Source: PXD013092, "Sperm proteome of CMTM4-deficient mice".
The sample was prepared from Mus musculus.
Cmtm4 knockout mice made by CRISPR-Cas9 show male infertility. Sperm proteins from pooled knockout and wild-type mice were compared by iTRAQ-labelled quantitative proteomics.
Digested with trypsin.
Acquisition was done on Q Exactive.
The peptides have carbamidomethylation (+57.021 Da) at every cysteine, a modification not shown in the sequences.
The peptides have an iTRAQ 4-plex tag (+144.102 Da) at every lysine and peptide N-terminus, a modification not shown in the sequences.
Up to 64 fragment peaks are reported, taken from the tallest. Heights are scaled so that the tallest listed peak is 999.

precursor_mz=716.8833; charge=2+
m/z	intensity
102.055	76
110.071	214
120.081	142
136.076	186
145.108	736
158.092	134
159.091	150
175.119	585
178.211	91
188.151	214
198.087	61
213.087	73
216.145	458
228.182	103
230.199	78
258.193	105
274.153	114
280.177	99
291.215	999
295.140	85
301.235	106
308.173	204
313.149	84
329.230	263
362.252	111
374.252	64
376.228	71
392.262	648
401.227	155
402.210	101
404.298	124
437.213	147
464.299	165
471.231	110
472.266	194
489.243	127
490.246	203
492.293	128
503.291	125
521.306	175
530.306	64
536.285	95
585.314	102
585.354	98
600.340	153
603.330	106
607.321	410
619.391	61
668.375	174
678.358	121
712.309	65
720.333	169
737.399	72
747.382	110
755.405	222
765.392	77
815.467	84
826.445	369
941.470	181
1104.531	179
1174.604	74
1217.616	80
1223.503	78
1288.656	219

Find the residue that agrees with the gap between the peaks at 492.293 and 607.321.
The residue mass of aspartate (D) is 115.027, which matches the gap of 115.028.

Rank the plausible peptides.
- ALYDASFETK [99%]

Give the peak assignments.
imm(E) 102.055 | imm(F) 120.081 | imm(Y) 136.076 | tag ion 145.108 | a1 188.151 | b1 216.145 | y1 291.215 | a2 301.235 | b2 329.230 | y2-H2O 374.252 | y2 392.262 | a3 464.299 | b3 492.293 | y3-H2O 503.291 | y3 521.306 | b4 607.321 | y4 668.375 | b5 678.358 | y5-H2O 737.399 | b6-H2O 747.382 | y5 755.405 | b6 765.392 | y6 826.445 | y7 941.470 | y8 1104.531 | y9 1217.616

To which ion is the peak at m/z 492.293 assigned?
Assignment for m/z 492.293: b3, i.e. the first 3 residues (ALY), charge 1+.